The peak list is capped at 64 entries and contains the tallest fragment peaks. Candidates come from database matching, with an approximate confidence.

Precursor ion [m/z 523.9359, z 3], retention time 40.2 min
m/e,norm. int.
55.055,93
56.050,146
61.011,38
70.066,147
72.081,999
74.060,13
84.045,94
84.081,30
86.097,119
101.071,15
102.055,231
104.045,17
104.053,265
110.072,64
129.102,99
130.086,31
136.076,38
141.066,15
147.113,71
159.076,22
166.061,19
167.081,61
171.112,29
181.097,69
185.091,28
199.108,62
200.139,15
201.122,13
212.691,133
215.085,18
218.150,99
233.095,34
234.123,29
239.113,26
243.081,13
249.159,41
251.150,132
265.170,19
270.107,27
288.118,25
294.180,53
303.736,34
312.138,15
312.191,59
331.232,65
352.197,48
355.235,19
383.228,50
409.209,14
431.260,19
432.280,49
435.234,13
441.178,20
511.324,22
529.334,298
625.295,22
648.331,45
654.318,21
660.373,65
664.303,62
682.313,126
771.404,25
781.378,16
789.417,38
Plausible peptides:
1. LHTTGDGVEMPTLAK - 99%
PTMs: none
Matched intensity: 80%
From protein: bis(5'-nucleosyl)-tetraphosphatase (symmetrical) (FTRO_0060270, A0A3F3H090)
Protein's organism: Fructobacillus tropaeoli
Measured neutral mass: 1568.786 Da
Matched peaks: immonium P (70.066), immonium V (72.081), y1++ (74.060), immonium E-H2O (84.045), immonium K-NH3 (84.081), immonium L/I (86.097), immonium E (102.055), immonium M (104.053), immonium H (110.072), y1-H2O (129.102), y1-NH3 (130.086), int(TG-H2O) (141.066), y1 (147.113), int(TG) (159.076), int(PT-CO) (171.112), int(PT-H2O) (181.097), int(PT) (199.108), y2-H2O (200.139), y2-NH3 (201.122), y2 (218.150), int(HT) (239.113), b2 (251.150), y5++ (265.170), int(PTL-H2O) (294.180), int(PTL) (312.191), y3 (331.232), b3 (352.197), int(PTLA) (383.228), y4 (432.280), b4-H2O (435.234), y5-H2O (511.324), y5 (529.334), b6 (625.295), a7 (654.318), y6 (660.373), b7-H2O (664.303), b7 (682.313), y7-H2O (771.404), b8 (781.378), y7 (789.417)

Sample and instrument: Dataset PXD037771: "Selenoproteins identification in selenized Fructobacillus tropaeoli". In terms of species, the sample is from Fructobacillus tropaeoli. Sample conditions: strain: CRL 2034; material: cell-free extract; medium: MRSf; time: 24 h growth; extract: size-exclusion chromatography selenium peak fraction, trypsin digest. Protein cleavage by trypsin. Note that the data were acquired on Q Exactive HF with HCD fragmentation.